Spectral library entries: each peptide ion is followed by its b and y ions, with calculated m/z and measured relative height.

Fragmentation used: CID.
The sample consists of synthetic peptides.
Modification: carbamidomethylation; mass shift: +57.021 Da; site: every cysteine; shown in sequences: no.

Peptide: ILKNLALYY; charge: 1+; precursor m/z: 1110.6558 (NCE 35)
```text
• (469.313,4) = b(4)
• (582.397,7) = b(5)
• (653.434,20) = b(6)
• (756.393,2) = y(6)
• (766.519,48) = b(7)
• (884.488,13) = y(7)
• (929.582,100) = b(8)
```

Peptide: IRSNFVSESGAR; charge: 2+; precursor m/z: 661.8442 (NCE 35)
```text
• (246.156,1) = y(2)
• (270.192,14) = b(2)
• (303.178,3) = y(3)
• (357.224,4) = b(3)
• (390.210,100) = y(4)
• (471.267,7) = b(4)
• (519.252,8) = y(5)
• (539.270,2) = b(10)++
• (574.788,2) = b(11)++
• (605.302,16) = y(11)++
• (606.284,45) = y(6)
• (618.336,11) = b(5)
• (705.353,32) = y(7)
• (717.404,32) = b(6)
• (804.436,13) = b(7)
• (852.421,21) = y(8)
• (933.479,93) = b(8)
• (966.464,19) = y(9)
• (1020.511,10) = b(9)
• (1053.496,86) = y(10)
• (1077.532,10) = b(10)
• (1148.569,26) = b(11)
```

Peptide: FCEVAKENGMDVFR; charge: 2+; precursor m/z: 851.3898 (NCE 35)
```text
• (308.106,18) = b(2)
• (322.187,9) = y(2)
• (419.697,7) = y(7)++
• (421.256,32) = y(3)
• (432.700,2) = b(7)++
• (437.149,25) = b(3)
• (484.219,7) = y(8)++
• (489.721,9) = b(8)++
• (518.232,16) = b(9)++
• (536.217,23) = b(4)
• (548.266,14) = y(9)++
• (583.785,11) = y(10)++
• (607.254,16) = b(5)
• (633.319,23) = y(11)++
• (641.266,7) = b(11)++
• (667.323,7) = y(5)
• (697.840,32) = y(12)++
• (724.345,27) = y(6)
• (735.349,9) = b(6)
• (764.334,9) = b(13)++
• (777.856,23) = y(13)++
• (838.388,59) = y(7)
• (864.392,16) = b(7)
• (967.430,100) = y(8)
• (978.435,11) = b(8)
• (1035.456,7) = b(9)
• (1095.525,73) = y(9)
• (1166.497,91) = b(10)
• (1265.631,20) = y(11)
• (1281.524,34) = b(11)
• (1380.592,9) = b(12)
• (1394.673,16) = y(12)
• (1527.661,14) = b(13)
• (1554.704,7) = y(13)
```

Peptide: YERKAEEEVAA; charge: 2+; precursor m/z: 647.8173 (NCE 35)
```text
• (260.160,1) = y(3)
• (293.113,8) = b(2)
• (389.203,4) = y(4)
• (449.214,6) = b(3)
• (453.719,4) = b(7)++
• (501.764,11) = y(9)++
• (518.246,16) = y(5)
• (567.775,100) = b(9)++
• (577.309,5) = b(4)
• (603.293,95) = b(10)++
• (777.389,10) = b(6)
• (906.432,7) = b(7)
• (1035.474,11) = b(8)
• (1134.543,4) = b(9)
```

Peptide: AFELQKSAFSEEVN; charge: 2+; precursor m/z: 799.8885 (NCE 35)
```text
• (232.129,2) = y(2)
• (348.155,4) = b(3)
• (361.172,3) = y(3)
• (461.239,8) = b(4)
• (490.214,3) = y(4)
• (511.769,1) = b(9)++
• (555.285,5) = b(10)++
• (569.772,3) = y(10)++
• (577.246,27) = y(5)
• (589.298,17) = b(5)
• (619.806,7) = b(11)++
• (626.314,6) = y(11)++
• (684.328,100) = b(12)++
• (690.836,6) = y(12)++
• (717.393,16) = b(6)
• (724.315,53) = y(6)
• (733.862,91) = b(13)++
• (764.370,6) = y(13)++
• (804.425,3) = b(7)
• (875.462,37) = b(8)
• (882.384,14) = y(8)
• (1010.479,14) = y(9)
• (1022.531,63) = b(9)
• (1109.563,15) = b(10)
• (1138.537,8) = y(10)
• (1238.605,22) = b(11)
• (1251.622,5) = y(11)
• (1367.648,18) = b(12)
• (1466.716,2) = b(13)
```

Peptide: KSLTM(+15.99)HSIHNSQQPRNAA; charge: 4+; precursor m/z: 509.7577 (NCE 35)
```text
• (264.648,7) = y(5)++
• (328.677,1) = y(6)++
• (357.684,4) = b(6)++
• (374.851,1) = y(10)+++
• (389.198,7) = b(10)+++
• (392.707,6) = y(7)++
• (401.200,5) = b(7)++
• (412.546,16) = y(11)+++
• (418.208,27) = b(11)+++
• (431.236,4) = y(4)
• (436.223,2) = y(8)++
• (441.557,2) = y(12)+++
• (460.894,52) = b(12)+++
• (487.243,32) = y(13)+++
• (493.244,9) = y(9)++
• (526.271,9) = b(9)++
• (528.289,83) = y(5)
• (561.774,1) = y(10)++
• (569.938,4) = y(15)+++
• (577.301,2) = b(5)
• (583.293,6) = b(10)++
• (587.965,4) = b(15)+++
• (607.632,6) = y(16)+++
• (618.316,21) = y(11)++
• (625.980,18) = b(16)+++
• (626.809,22) = b(11)++
• (636.643,22) = y(17)+++
• (649.659,100) = b(17)+++
• (656.347,32) = y(6)
• (661.832,4) = y(12)++
• (690.838,41) = b(12)++
• (714.360,5) = b(6)
• (730.361,4) = y(13)++
• (754.867,6) = b(13)++
• (784.406,7) = y(7)
• (871.438,2) = y(8)
```

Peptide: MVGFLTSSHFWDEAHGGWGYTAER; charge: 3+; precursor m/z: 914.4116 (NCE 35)
```text
• (288.138,1) = b(3)
• (304.162,2) = y(2)
• (320.158,1) = y(5)++
• (435.206,5) = b(4)
• (470.220,1) = y(8)++
• (476.246,6) = y(4)
• (498.730,2) = y(9)++
• (548.290,5) = b(5)
• (554.268,1) = b(10)++
• (567.260,24) = y(10)++
• (602.778,16) = y(11)++
• (639.310,6) = y(5)
• (647.308,1) = b(11)++
• (649.338,2) = b(6)
• (667.300,29) = y(12)++
• (696.331,19) = y(6)
• (704.821,3) = b(12)++
• (724.813,10) = y(13)++
• (736.370,5) = b(7)
• (769.343,9) = b(13)++
• (804.861,2) = b(14)++
• (817.853,20) = y(14)++
• (823.402,6) = b(8)
• (873.391,29) = b(15)++
• (882.410,34) = y(7)
• (891.387,25) = y(15)++
• (901.901,5) = b(16)++
• (930.412,6) = b(17)++
• (939.432,19) = y(8)
• (959.916,16) = y(16)++
• (960.461,21) = b(9)
• (996.453,50) = y(9)
• (1003.432,28) = y(17)++
• (1023.452,8) = b(18)++
• (1046.948,59) = y(18)++
• (1051.963,8) = b(19)++
• (1097.472,65) = y(19)++
• (1107.529,5) = b(10)
• (1133.512,16) = y(10)
• (1154.014,99) = y(20)++
• (1184.018,3) = b(21)++
• (1204.549,7) = y(11)
• (1227.549,17) = y(21)++
• (1256.059,100) = y(22)++
• (1284.058,11) = b(23)++
• (1293.609,4) = b(11)
• (1305.594,5) = y(23)++
• (1333.592,9) = y(12)
• (1408.635,20) = b(12)
• (1448.619,4) = y(13)
• (1537.678,8) = b(13)
• (1608.715,11) = b(14)
• (1781.767,1) = y(15)
```

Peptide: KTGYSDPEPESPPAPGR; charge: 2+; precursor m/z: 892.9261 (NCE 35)
```text
• (329.193,3) = y(3)
• (405.709,1) = y(8)++
• (450.235,1) = b(4)
• (497.283,2) = y(5)
• (537.267,1) = b(5)
• (594.336,17) = y(6)
• (624.796,1) = y(12)++
• (652.294,49) = b(6)
• (681.368,11) = y(7)
• (728.833,3) = b(14)++
• (749.844,2) = y(14)++
• (777.360,2) = b(15)++
• (778.355,2) = y(15)++
• (810.410,1) = y(8)
• (828.879,14) = y(16)++
• (878.389,12) = b(8)
• (907.463,27) = y(9)
• (1036.506,1) = y(10)
• (1104.484,6) = b(10)
• (1133.559,100) = y(11)
• (1191.516,8) = b(11)
• (1248.585,4) = y(12)
• (1335.618,4) = y(13)
• (1456.659,6) = b(14)
• (1498.681,1) = y(14)
• (1555.702,3) = y(15)
• (1656.750,1) = y(16)
```

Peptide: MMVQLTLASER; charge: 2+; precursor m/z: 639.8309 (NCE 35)
```text
• (263.088,30) = b(2)
• (304.162,9) = y(2)
• (362.157,20) = b(3)
• (391.194,51) = y(3)
• (459.256,3) = y(8)++
• (462.231,64) = y(4)
• (490.215,15) = b(4)
• (508.790,35) = y(9)++
• (574.311,7) = y(10)++
• (575.315,52) = y(5)
• (603.299,44) = b(5)
• (676.362,100) = y(6)
• (704.347,23) = b(6)
• (789.446,64) = y(7)
• (817.431,24) = b(7)
• (888.468,26) = b(8)
• (917.505,71) = y(8)
• (975.500,8) = b(9)
• (1016.573,62) = y(9)
• (1104.543,7) = b(10)
• (1147.614,5) = y(10)
```

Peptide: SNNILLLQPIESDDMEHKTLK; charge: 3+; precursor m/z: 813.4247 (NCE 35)
```text
• (316.125,4) = b(3)
• (429.209,10) = b(4)
• (542.293,4) = b(5)
• (602.287,1) = y(10)++
• (626.398,2) = y(5)
• (655.377,4) = b(6)
• (666.809,2) = y(11)++
• (723.351,2) = y(12)++
• (768.461,7) = b(7)
• (771.877,8) = y(13)++
• (835.906,15) = y(14)++
• (886.482,2) = y(7)
• (892.448,40) = y(15)++
• (896.520,1) = b(8)
• (948.990,42) = y(16)++
• (975.467,1) = b(17)++
• (993.573,3) = b(9)
• (1005.532,100) = y(17)++
• (1062.074,12) = y(18)++
• (1090.039,1) = b(19)++
• (1119.096,11) = y(19)++
```

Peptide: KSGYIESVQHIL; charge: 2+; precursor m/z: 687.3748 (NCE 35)
```text
• (245.186,1) = y(2)
• (382.245,5) = y(3)
• (436.219,1) = b(4)
• (469.769,1) = y(8)++
• (510.303,2) = y(4)
• (549.303,4) = b(5)
• (551.301,10) = y(9)++
• (565.285,84) = b(10)++
• (609.372,2) = y(5)
• (621.828,100) = b(11)++
• (623.327,3) = y(11)++
• (678.346,10) = b(6)
• (696.404,2) = y(6)
• (765.378,2) = b(7)
• (825.446,5) = y(7)
• (864.446,6) = b(8)
• (938.531,4) = y(8)
• (992.505,17) = b(9)
• (1129.564,8) = b(10)
• (1158.615,2) = y(10)
• (1245.647,7) = y(11)
```